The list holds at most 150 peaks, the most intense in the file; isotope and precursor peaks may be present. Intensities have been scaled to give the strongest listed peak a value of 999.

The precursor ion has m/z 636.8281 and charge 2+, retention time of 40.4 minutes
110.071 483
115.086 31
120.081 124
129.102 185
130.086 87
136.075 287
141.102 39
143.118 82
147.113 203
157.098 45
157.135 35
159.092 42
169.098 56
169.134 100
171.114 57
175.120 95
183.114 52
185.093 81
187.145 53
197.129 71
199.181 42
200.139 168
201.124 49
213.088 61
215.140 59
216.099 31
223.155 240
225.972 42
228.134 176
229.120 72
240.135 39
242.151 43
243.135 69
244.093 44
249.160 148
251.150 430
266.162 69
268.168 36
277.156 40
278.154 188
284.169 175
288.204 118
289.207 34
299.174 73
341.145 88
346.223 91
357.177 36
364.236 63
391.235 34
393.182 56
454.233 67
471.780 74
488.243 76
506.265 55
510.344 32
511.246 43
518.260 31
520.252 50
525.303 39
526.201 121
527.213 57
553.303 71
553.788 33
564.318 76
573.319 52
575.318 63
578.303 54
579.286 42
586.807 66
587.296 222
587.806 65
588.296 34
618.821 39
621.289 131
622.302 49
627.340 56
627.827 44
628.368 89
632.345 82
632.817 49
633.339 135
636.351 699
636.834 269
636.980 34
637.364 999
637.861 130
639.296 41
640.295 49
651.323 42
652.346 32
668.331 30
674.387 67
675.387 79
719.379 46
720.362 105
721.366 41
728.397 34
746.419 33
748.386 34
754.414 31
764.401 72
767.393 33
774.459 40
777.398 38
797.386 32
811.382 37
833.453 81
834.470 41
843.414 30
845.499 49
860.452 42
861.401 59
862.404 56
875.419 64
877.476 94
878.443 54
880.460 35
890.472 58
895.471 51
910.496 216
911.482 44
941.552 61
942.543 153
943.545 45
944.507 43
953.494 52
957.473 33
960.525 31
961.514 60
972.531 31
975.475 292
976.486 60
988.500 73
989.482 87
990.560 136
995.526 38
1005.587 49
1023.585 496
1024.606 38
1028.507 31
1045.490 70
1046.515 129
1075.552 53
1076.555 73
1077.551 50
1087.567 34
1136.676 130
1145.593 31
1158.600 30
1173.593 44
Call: VPDQLVN(+0.98)LDMK
Assignment confidence: confident, 99%
Elemental formula: C55H93N13O19S; Monoisotopic mass: 1271.6431 Da; Bond coverage: 10 of 10; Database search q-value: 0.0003; Order not shown by the fragments: none
Fragment matches: [(129.10, "y(1)-H2O+"), (130.09, "y(1)-NH3+"), (147.11, "y(1)+"), (169.13, "a(2)+"), (197.13, "b(2)+"), (278.15, "y(2)+"), (393.18, "y(3)+"), (506.27, "y(4)+"), (525.30, "a(5)+"), (553.30, "b(5)+"), (587.30, "y(10)++"), (621.29, "y(5)+"), (627.83, "prec-H2O++"), (636.83, "prec++"), (720.36, "y(6)+"), (721.37, "y(6)+ isotope"), (767.39, "b(7)+"), (833.45, "y(7)+"), (961.51, "y(8)+"), (1173.59, "y(10)+")]

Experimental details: The sample was obtained from Scophthalmus maximus. Recorded for this sample: material: liver lipid droplets; time: 48 hours post-injection; treatment: PBS injection (control). enzyme=trypsin. For these measurements the instrument was Q Exactive HF and fragmentation was done by HCD.